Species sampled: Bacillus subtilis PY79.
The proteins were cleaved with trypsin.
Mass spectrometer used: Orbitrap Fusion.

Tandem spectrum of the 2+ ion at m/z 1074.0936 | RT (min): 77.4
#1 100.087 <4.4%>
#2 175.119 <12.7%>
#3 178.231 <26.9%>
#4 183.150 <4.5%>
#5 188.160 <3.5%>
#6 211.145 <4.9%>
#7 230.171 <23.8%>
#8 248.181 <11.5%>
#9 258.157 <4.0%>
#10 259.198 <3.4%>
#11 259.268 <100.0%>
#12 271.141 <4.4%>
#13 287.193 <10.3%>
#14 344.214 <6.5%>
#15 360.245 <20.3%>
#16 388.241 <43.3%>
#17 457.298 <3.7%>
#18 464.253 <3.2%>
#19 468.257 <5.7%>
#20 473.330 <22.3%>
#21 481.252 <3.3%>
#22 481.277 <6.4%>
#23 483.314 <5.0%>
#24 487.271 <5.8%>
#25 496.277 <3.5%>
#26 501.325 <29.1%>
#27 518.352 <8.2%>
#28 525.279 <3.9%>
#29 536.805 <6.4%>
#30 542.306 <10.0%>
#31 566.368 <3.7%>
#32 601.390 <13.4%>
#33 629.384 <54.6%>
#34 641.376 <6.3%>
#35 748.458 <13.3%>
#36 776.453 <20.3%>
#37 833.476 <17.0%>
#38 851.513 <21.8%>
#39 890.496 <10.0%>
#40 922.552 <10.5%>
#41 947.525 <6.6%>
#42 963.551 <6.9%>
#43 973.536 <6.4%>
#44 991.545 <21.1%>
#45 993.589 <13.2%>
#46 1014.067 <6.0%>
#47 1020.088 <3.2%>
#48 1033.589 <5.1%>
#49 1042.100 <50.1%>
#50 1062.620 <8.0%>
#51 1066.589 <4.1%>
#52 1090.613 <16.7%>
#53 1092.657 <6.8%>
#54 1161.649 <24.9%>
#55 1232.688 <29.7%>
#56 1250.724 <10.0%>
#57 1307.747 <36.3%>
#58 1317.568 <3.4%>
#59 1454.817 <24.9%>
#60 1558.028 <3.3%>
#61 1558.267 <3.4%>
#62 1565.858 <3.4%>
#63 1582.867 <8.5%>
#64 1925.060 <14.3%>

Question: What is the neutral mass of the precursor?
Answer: M = (m/z − 1.00728) × 2 = 2146.173 Da.

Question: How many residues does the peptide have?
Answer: Length: 19 residues.

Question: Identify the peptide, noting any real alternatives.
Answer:
1. (+229.16)-GTIQFGGTVAAPIVGNIM(+15.99)R 99%

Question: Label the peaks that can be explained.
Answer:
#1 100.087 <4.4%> [?]
#2 175.119 <12.7%> [y1]
#3 178.231 <26.9%> [?]
#4 183.150 <4.5%> [?]
#5 188.160 <3.5%> [?]
#6 211.145 <4.9%> [?]
#7 230.171 <23.8%> [whole tag]
#8 248.181 <11.5%> [?]
#9 258.157 <4.0%> [y2-CH4SO]
#10 259.198 <3.4%> [a1]
#11 259.268 <100.0%> [?]
#12 271.141 <4.4%> [VGN internal]
#13 287.193 <10.3%> [b1]
#14 344.214 <6.5%> [?]
#15 360.245 <20.3%> [a2]
#16 388.241 <43.3%> [b2]
#17 457.298 <3.7%> [?]
#18 464.253 <3.2%> [?]
#19 468.257 <5.7%> [?]
#20 473.330 <22.3%> [a3]
#21 481.252 <3.3%> [?]
#22 481.277 <6.4%> [PIVGN internal]
#23 483.314 <5.0%> [b3-H2O]
#24 487.271 <5.8%> [?]
#25 496.277 <3.5%> [?]
#26 501.325 <29.1%> [b3]
#27 518.352 <8.2%> [?]
#28 525.279 <3.9%> [?]
#29 536.805 <6.4%> [?]
#30 542.306 <10.0%> [y5-CH4SO]
#31 566.368 <3.7%> [?]
#32 601.390 <13.4%> [a4]
#33 629.384 <54.6%> [b4]
#34 641.376 <6.3%> [y6-CH4SO]
#35 748.458 <13.3%> [a5]
#36 776.453 <20.3%> [b5]
#37 833.476 <17.0%> [b6]
#38 851.513 <21.8%> [y8-CH4SO]
#39 890.496 <10.0%> [b7]
#40 922.552 <10.5%> [y9-CH4SO]
#41 947.525 <6.6%> [?]
#42 963.551 <6.9%> [a8]
#43 973.536 <6.4%> [b8-H2O]
#44 991.545 <21.1%> [b8]
#45 993.589 <13.2%> [y10-CH4SO]
#46 1014.067 <6.0%> [?]
#47 1020.088 <3.2%> [?]
#48 1033.589 <5.1%> [?]
#49 1042.100 <50.1%> [prec-CH4SO^2]
#50 1062.620 <8.0%> [a9]
#51 1066.589 <4.1%> [?]
#52 1090.613 <16.7%> [b9]
#53 1092.657 <6.8%> [y11-CH4SO]
#54 1161.649 <24.9%> [b10]
#55 1232.688 <29.7%> [b11]
#56 1250.724 <10.0%> [y13-CH4SO]
#57 1307.747 <36.3%> [y14-CH4SO]
#58 1317.568 <3.4%> [?]
#59 1454.817 <24.9%> [y15-CH4SO]
#60 1558.028 <3.3%> [?]
#61 1558.267 <3.4%> [?]
#62 1565.858 <3.4%> [?]
#63 1582.867 <8.5%> [y16-CH4SO]
#64 1925.060 <14.3%> [?]